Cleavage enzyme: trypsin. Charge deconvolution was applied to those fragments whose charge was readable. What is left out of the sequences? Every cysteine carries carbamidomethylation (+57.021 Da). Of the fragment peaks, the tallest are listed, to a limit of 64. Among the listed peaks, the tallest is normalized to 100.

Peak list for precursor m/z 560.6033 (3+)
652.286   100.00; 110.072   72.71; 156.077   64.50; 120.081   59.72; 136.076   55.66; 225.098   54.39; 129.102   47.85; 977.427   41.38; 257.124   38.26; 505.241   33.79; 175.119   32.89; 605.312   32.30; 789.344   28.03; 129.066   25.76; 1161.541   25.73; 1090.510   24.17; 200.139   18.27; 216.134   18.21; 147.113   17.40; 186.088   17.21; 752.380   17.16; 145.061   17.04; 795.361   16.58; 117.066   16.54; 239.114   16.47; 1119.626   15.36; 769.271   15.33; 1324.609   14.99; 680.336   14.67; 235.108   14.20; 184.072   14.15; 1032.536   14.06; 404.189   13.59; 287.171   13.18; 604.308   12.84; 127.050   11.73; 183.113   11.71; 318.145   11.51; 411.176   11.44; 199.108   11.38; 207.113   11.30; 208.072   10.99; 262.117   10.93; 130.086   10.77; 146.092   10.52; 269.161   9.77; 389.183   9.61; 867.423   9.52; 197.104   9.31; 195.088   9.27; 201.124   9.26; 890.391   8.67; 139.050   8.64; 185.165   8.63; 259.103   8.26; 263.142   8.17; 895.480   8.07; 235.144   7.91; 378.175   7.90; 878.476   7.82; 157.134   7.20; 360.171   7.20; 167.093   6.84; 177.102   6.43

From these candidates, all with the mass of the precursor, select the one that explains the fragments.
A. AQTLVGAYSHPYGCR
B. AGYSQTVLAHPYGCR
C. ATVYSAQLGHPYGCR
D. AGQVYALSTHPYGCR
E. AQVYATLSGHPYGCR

The answer is D, AGQVYALSTHPYGCR.

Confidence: 99%
Marked peaks: 110.072 [Imm-H], 129.066 [b(2)], 136.076 [Imm-Y], 175.119 [y(1)], 239.114 [b(3)-H2O], 257.124 [b(3)], 318.145 [internal PYG], 652.286 [y(5)], 789.344 [y(6)], 890.391 [y(7)], 977.427 [y(8)], 1090.510 [y(9)], 1161.541 [y(10)], 1324.609 [y(11)]